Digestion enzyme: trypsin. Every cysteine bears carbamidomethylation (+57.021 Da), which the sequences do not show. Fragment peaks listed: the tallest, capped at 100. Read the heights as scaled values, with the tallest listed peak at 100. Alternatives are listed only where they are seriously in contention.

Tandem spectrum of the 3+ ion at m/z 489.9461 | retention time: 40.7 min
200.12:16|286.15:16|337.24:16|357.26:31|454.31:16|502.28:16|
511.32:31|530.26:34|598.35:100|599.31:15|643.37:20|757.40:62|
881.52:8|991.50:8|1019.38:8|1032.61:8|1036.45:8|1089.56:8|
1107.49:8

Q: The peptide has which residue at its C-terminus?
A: Lysine, written K.

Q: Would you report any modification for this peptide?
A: Nope.

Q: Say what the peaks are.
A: 200.12 -> b(3)++, 286.15 -> int RE, 357.26 -> y(3)+, 454.31 -> y(4)+, 502.28 -> a(4)+, 511.32 -> y(5)+, 530.26 -> b(4)+, 598.35 -> y(6)+, 643.37 -> b(5)+, 757.40 -> b(6)+

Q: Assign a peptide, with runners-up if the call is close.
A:
1. LREMLNISGPPLK - firm, 99%

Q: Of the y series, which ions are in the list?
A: y3, y4, y5 and y6.

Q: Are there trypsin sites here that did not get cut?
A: 1, on the C-terminal side of R2.